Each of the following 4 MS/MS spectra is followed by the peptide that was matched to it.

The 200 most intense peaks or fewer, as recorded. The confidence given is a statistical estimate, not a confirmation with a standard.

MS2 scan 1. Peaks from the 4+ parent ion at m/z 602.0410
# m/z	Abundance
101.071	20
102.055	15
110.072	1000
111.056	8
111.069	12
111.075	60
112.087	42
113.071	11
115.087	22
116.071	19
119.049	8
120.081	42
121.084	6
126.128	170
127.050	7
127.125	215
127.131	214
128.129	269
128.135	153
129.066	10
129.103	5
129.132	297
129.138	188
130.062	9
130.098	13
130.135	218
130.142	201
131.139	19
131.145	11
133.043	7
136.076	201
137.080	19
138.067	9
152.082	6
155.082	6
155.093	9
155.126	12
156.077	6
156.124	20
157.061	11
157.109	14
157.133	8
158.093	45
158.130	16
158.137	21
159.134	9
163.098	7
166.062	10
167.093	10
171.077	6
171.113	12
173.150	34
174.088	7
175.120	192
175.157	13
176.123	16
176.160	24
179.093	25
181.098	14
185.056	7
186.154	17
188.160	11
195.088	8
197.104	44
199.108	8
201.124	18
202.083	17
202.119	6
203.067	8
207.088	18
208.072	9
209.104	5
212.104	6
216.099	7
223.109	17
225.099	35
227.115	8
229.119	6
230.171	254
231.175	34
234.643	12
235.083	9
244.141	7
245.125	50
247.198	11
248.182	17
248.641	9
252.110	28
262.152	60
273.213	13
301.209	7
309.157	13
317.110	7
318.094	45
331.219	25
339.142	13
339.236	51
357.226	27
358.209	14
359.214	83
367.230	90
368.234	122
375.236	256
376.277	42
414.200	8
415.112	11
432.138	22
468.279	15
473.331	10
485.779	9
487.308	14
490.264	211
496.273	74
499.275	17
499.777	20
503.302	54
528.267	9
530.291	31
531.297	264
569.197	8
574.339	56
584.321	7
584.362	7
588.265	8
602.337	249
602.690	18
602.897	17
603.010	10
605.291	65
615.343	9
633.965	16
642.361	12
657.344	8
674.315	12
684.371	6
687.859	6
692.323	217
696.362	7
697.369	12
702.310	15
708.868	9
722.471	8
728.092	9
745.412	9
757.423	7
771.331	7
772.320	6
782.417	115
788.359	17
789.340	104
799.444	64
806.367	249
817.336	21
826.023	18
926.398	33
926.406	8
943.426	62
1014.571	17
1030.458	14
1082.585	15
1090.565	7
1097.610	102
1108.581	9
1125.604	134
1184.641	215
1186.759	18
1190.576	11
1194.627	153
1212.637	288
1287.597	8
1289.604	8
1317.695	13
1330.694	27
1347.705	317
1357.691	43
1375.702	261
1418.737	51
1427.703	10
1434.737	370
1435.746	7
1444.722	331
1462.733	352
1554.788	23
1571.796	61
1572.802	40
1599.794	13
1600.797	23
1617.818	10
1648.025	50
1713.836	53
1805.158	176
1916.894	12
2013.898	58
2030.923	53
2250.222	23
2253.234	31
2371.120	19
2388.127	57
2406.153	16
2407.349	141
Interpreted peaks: 101.07 is imm. Q, 102.06 is imm. E, 110.07 is imm. H, 111.08 is imm. H iso1, 112.09 is imm. R-NH3, 120.08 is imm. F, 121.08 is imm. F iso1, 126.13 is reporter, 127.13 is reporter, 127.13 is reporter, 128.13 is reporter, 128.14 is reporter, 129.13 is reporter, 129.14 is reporter, 130.14 is reporter, 130.14 is reporter, 131.14 is reporter, 131.15 is reporter, 136.08 is imm. Y, 137.08 is imm. Y iso1, 157.11 is y1-H2O, 158.09 is y1-NH3, 171.11 is internal-PT-CO, 174.09 is internal-NS-CO, 175.12 is y1, 176.12 is y1 iso1, 181.10 is internal-PT-H2O, 185.06 is internal-SD-H2O, 197.10 is internal-SH-CO, 199.11 is internal-PT, 201.12 is internal-LS, 202.08 is internal-NS, 203.07 is internal-SD, 207.09 is internal-SH-H2O, 216.10 is internal-QS, 225.10 is internal-SH, 229.12 is internal-DL, 230.17 is cleaved tag, 231.18 is cleaved tag iso1, 244.14 is y2-H2O, 245.13 is y2-NH3, 248.64 is b2^2, 252.11 is internal-HN, 262.15 is y2, 317.11 is internal-NSD, 318.09 is internal-SDD, 331.22 is a1, 339.14 is internal-SHN, 357.23 is y3-H2O, 358.21 is y3-NH3, 359.21 is b1, 375.24 is y3, 414.20 is internal-PTQS, 432.14 is internal-NSDD, 468.28 is a2, 490.26 is y4, 496.27 is b2, 499.28 is b6^2, 499.78 is b6^2 iso1, 588.27 is y5-NH3, 605.29 is y5, 615.34 is a3, 674.32 is y6-H2O, 692.32 is y6, 782.42 is b4-NH3, 788.36 is y7-H2O, 789.34 is y7-NH3, 799.44 is b4, 806.37 is y7, 926.40 is y8-NH3, 943.43 is y8, 1030.46 is y9, 1097.61 is a7, 1108.58 is b7-NH3, 1125.60 is b7, 1184.64 is a8, 1194.63 is b8-H2O, 1212.64 is b8, 1347.71 is a9, 1357.69 is b9-H2O, 1375.70 is b9, 1434.74 is a10, 1435.75 is a10 iso1, 1444.72 is b10-H2O, 1462.73 is b10, 1571.80 is a11, 1572.80 is a11 iso1, 1599.79 is b11, 1600.80 is b11 iso1, 1713.84 is b12, 2013.90 is b15-NH3, 2030.92 is b15
ID: [+229.1629]-EHFRPTQSYSHNSDDLSR
Conf.: 0.99
PTMs: a TMT 6/10/11-plex tag on the N-terminus | Mass error: -0.4 ppm | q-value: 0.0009 | Source protein: Unconventional myosin-IXa (MYO9A, B2RTY4) | Organism: Homo sapiens

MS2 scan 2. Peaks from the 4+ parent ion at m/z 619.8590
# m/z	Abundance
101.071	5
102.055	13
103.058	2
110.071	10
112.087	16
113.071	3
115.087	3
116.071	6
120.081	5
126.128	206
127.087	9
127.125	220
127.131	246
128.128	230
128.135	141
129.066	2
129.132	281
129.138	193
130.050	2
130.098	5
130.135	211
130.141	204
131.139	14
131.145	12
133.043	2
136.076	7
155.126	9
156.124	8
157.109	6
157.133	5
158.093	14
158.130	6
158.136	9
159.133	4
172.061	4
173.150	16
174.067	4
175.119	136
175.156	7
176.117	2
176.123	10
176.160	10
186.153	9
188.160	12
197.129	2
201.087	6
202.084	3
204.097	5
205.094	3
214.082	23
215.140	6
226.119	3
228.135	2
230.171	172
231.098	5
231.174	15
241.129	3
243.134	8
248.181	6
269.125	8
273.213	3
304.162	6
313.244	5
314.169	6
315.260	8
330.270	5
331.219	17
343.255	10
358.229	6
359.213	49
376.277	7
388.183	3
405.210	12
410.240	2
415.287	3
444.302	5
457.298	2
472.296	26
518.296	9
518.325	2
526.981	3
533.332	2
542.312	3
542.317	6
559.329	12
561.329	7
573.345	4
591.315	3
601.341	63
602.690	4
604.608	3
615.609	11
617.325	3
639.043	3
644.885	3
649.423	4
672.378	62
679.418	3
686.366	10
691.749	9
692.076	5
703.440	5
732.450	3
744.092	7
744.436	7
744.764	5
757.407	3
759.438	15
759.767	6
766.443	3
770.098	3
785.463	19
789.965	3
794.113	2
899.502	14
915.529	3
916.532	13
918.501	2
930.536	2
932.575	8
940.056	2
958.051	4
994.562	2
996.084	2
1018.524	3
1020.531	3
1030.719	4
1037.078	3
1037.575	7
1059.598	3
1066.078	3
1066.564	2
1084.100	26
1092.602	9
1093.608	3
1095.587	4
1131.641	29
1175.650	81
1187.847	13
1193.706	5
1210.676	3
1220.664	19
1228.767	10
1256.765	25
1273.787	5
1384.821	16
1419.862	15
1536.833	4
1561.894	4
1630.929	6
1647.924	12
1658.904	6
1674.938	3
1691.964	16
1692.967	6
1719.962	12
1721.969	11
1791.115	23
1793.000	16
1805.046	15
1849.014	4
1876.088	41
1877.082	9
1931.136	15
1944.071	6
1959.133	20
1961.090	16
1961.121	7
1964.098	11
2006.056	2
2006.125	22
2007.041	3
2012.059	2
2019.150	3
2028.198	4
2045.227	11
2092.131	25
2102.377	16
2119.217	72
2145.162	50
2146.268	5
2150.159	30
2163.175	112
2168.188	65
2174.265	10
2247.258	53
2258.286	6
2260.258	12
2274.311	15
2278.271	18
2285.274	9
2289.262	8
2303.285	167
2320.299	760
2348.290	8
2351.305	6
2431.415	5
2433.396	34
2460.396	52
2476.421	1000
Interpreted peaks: 101.07 is imm. Q, 102.06 is imm. E, 103.06 is imm. E iso1, 112.09 is imm. R-NH3, 126.13 is reporter, 127.13 is reporter, 127.13 is reporter, 128.13 is reporter, 128.14 is reporter, 129.13 is reporter, 129.14 is reporter, 130.14 is reporter, 130.14 is reporter, 131.14 is reporter, 131.15 is reporter, 133.04 is imm. C(cam), 157.11 is y1-H2O, 158.09 is y1-NH3, 175.12 is y1, 176.12 is y1 iso1, 230.17 is cleaved tag, 231.17 is cleaved tag iso1, 304.16 is y2, 331.22 is a1, 359.21 is b1, 388.18 is y3-NH3, 405.21 is y3, 444.30 is a2, 472.30 is b2, 518.30 is y4, 573.35 is a3, 601.34 is b3, 615.61 is parent-NH3^4, 672.38 is b4, 785.46 is b5, 899.50 is b6, 932.58 is y6, 994.56 is y13-NH3^2, 1092.60 is y7, 1093.61 is y7 iso1, 1220.66 is y8, 1228.77 is a7, 1256.77 is b7, 1384.82 is b8, 1674.94 is y10-NH3, 1691.96 is y10, 1692.97 is y10 iso1, 1805.05 is y11, 1876.09 is y12, 1877.08 is y12 iso1, 1931.14 is a11, 1959.13 is b11, 2285.27 is b14-NH3, 2476.42 is parent
ID: [+229.1629]-ELEALNK[+229.1629]QC[+57.0215]GK[+229.1629]LTER
Conf.: 0.99
PTMs: a TMT 6/10/11-plex tag on the N-terminus, a TMT 6/10/11-plex tag on K7, carbamidomethylation on C9 and a TMT 6/10/11-plex tag on K11 | Mass error: -0.8 ppm | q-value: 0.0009 | Source protein: Microtubule-actin cross-linking factor 1, isoforms 1/2/3/4/5 (MACF1, Q9UPN3) | Organism: Homo sapiens

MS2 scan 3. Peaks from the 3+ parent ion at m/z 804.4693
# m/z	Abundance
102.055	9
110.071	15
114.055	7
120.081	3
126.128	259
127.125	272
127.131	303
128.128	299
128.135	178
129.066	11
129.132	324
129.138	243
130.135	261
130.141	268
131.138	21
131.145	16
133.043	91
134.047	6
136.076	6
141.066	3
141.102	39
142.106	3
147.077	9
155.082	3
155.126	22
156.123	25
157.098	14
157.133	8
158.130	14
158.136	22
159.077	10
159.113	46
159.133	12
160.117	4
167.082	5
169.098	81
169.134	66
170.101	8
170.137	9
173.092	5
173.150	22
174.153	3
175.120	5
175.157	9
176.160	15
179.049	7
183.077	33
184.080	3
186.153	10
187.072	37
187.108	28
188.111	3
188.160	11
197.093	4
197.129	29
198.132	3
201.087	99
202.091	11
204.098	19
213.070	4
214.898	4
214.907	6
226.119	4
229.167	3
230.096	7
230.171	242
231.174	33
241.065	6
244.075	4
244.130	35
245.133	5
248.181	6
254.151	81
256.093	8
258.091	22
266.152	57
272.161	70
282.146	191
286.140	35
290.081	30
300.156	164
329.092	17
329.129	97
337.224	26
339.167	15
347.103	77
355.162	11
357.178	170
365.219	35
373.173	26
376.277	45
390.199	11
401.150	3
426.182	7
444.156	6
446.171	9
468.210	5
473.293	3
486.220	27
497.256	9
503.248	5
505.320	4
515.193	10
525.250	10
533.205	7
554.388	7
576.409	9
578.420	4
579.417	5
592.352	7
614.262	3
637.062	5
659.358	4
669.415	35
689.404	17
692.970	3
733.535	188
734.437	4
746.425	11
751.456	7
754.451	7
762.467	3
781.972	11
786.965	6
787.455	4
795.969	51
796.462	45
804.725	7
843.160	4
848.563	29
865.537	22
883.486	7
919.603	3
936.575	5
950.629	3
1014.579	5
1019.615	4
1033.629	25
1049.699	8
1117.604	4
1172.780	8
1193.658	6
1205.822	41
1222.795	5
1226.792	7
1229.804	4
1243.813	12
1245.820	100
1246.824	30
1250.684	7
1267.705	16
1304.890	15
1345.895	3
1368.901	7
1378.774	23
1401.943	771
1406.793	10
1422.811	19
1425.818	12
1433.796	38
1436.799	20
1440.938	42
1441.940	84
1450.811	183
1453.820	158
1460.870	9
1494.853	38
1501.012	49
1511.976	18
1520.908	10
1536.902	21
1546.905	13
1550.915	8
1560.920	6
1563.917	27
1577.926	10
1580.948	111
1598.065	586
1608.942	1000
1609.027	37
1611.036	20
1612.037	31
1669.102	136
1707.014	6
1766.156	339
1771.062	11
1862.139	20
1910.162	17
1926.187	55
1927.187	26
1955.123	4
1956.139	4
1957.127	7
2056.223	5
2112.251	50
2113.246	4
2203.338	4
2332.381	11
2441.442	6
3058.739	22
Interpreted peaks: 102.06 is imm. E, 114.06 is b1, 126.13 is reporter, 127.13 is reporter, 127.13 is reporter, 128.13 is reporter, 128.14 is reporter, 129.13 is reporter, 129.14 is reporter, 130.14 is reporter, 130.14 is reporter, 131.14 is reporter, 131.15 is reporter, 133.04 is imm. C(cam), 134.05 is imm. C(cam) iso1, 141.10 is internal-PA-CO, 142.11 is internal-PA-CO iso1, 157.10 is internal-VG, 159.08 is internal-GE-CO, 159.11 is internal-SV-CO, 160.12 is internal-SV-CO iso1, 169.10 is internal-PA, 169.13 is internal-PV-CO, 170.10 is internal-PA iso1, 170.14 is internal-PV-CO iso1, 173.09 is a2, 183.08 is b2-H2O, 184.08 is b2-H2O iso1, 187.07 is internal-GE, 187.11 is internal-SV, 188.11 is internal-SV iso1, 197.13 is internal-PV, 198.13 is internal-PV iso1, 201.09 is b2, 202.09 is b2 iso1, 226.12 is internal-SVG-H2O, 230.10 is internal-C[+57.0215]P-CO, 230.17 is cleaved tag, 231.17 is cleaved tag iso1, 244.13 is internal-SVG, 245.13 is internal-SVG iso1, 258.09 is internal-C[+57.0215]P, 266.15 is internal-PAP, 272.16 is a3, 282.15 is b3-H2O, 286.14 is internal-VGE, 290.08 is internal-EC[+57.0215], 300.16 is b3, 329.09 is internal-GEC[+57.0215]-H2O, 329.13 is internal-C[+57.0215]PA, 339.17 is b4-H2O, 347.10 is internal-GEC[+57.0215], 357.18 is b4, 365.22 is internal-PAPV, 373.17 is internal-SVGE, 376.28 is y1, 426.18 is internal-C[+57.0215]PAP, 444.16 is internal-GEC[+57.0215]P, 446.17 is internal-VGEC[+57.0215], 468.21 is b5-H2O, 473.29 is internal-K[+229.1629]D, 486.22 is b5, 554.39 is internal-PVK[+229.1629], 669.42 is internal-PVK[+229.1629]D, 733.54 is y2, 848.56 is y3, 865.54 is internal-PVPVK[+229.1629]D, 1205.82 is y4, 1304.89 is y5, 1401.94 is y6, 1501.01 is y7, 1598.07 is y8, 1669.10 is y9, 1766.16 is y10, 1926.19 is y11, 1927.19 is y11 iso1, 2112.25 is y13, 2113.25 is y13 iso1
ID: [+42.0106]-ASVGEC[+57.0215]PAPVPVK[+229.1629]DK[+229.1629]K[+229.1629]
Conf.: 0.99
PTMs: acetylation on the N-terminus, carbamidomethylation on C6, a TMT 6/10/11-plex tag on K13, a TMT 6/10/11-plex tag on K15 and a TMT 6/10/11-plex tag on K16 | Mass error: -0.1 ppm | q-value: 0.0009 | Source protein: ATP synthase F(0) complex subunit f, mitochondrial (ATP5MF, P56134) | Organism: Homo sapiens

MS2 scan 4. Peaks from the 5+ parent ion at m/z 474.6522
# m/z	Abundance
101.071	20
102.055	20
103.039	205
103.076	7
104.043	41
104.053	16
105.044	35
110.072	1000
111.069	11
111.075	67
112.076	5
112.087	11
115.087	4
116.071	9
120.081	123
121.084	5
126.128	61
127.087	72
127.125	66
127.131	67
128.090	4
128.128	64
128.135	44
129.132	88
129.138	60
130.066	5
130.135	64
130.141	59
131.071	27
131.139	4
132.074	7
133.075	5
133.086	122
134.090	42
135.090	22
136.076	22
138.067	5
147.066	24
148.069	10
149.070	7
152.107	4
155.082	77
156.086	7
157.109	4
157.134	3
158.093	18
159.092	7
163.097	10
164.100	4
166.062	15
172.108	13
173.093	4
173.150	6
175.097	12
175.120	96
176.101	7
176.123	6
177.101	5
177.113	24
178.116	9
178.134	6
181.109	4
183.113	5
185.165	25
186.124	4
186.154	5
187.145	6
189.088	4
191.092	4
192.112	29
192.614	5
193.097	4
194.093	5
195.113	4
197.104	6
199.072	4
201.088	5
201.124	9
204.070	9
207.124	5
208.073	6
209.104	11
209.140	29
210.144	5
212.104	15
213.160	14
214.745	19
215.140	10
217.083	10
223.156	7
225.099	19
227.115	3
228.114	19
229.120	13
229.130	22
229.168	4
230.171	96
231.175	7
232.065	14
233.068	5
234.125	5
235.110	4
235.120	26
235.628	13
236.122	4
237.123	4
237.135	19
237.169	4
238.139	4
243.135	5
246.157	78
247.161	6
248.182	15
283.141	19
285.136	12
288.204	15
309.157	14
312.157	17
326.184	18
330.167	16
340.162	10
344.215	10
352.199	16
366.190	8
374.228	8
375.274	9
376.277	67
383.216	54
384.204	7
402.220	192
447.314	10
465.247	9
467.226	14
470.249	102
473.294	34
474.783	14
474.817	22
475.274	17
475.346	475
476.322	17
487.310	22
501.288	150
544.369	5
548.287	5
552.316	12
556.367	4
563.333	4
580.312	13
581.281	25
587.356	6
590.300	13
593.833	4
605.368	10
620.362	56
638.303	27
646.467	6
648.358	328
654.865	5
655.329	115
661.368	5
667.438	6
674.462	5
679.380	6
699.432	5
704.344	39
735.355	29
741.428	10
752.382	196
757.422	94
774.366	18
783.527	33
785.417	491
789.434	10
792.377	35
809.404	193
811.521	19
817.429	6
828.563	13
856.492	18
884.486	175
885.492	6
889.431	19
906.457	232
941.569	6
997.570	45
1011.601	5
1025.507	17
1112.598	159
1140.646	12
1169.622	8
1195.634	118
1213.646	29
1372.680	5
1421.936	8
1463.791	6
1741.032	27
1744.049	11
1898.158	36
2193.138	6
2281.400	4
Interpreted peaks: 101.07 is imm. Q, 110.07 is imm. H, 111.08 is imm. H iso1, 112.09 is imm. R-NH3, 120.08 is imm. F, 121.08 is imm. F iso1, 126.13 is reporter, 127.09 is internal-PG-CO, 127.13 is reporter, 127.13 is reporter, 128.09 is internal-PG-CO iso1, 128.13 is reporter, 128.14 is reporter, 129.13 is reporter, 129.14 is reporter, 130.14 is reporter, 130.14 is reporter, 131.14 is reporter, 155.08 is internal-PG, 156.09 is internal-PG iso1, 157.11 is y1-H2O, 158.09 is y1-NH3, 175.12 is y1, 176.12 is y1 iso1, 181.11 is internal-HA-CO, 185.17 is internal-VL-CO, 187.15 is internal-TL-CO, 189.09 is internal-DT-CO, 192.11 is y3^2, 192.61 is y3^2 iso1, 197.10 is internal-SH-CO, 199.07 is internal-DT-H2O, 201.12 is internal-LD-CO, 207.12 is internal-HP-CO, 209.10 is internal-HA, 209.14 is internal-HV-CO, 210.14 is internal-HV-CO iso1, 212.10 is internal-GPG, 213.16 is internal-VL, 215.14 is internal-TL, 217.08 is internal-DT, 225.10 is internal-SH, 227.12 is y4-NH3^2, 229.12 is internal-LD, 229.13 is y2-NH3, 230.17 is cleaved tag, 231.18 is cleaved tag iso1, 235.12 is internal-HP, 235.63 is y4^2, 236.12 is internal-HP iso1, 237.14 is internal-HV, 238.14 is internal-HV iso1, 246.16 is y2, 247.16 is y2 iso1, 283.14 is internal-PGQ, 285.14 is internal-FH, 309.16 is internal-PGPG, 312.16 is internal-LDT-H2O, 330.17 is internal-LDT, 340.16 is internal-GPGQ, 352.20 is internal-TLH, 366.19 is y3-NH3, 374.23 is a2, 383.22 is y3, 384.20 is internal-VFH, 402.22 is b2, 465.25 is internal-HVLD, 467.23 is internal-DTLH, 470.25 is y4, 501.29 is b3, 581.28 is y5-NH3, 620.36 is a4, 638.30 is y6-NH3, 648.36 is b4, 654.87 is b10-H2O^2, 655.33 is y6, 735.36 is y7-NH3, 752.38 is y7, 757.42 is a5, 785.42 is b5, 792.38 is y8-NH3, 809.40 is y8, 856.49 is a6, 884.49 is b6, 885.49 is b6 iso1, 889.43 is y9-NH3, 906.46 is y9, 997.57 is b7, 1025.51 is y10-H2O, 1112.60 is b8, 1195.63 is b9-H2O, 1213.65 is b9, 1372.68 is y13, 1463.79 is b11
ID: [+229.1629]-GDVFHVLDTLHPGPGQSHAR
Conf.: 0.99
PTMs: a TMT 6/10/11-plex tag on the N-terminus | Mass error: +0.3 ppm | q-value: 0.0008 | Source protein: Tight junction protein ZO-3 (TJP3, O95049) | Organism: Homo sapiens

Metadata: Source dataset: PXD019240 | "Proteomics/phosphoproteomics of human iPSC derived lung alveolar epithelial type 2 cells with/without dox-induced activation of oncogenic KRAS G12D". The biological source of the sample is Homo sapiens. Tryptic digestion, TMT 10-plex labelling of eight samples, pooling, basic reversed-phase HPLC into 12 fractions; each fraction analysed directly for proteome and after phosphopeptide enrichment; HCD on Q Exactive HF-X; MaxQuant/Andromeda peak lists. Peptides were produced with trypsin as the protease. Measurements were performed with Q Exactive HF-X as the instrument. These are deconvoluted peaks, so an ion of higher charge, the precursor included, can appear at its 1+ m/z.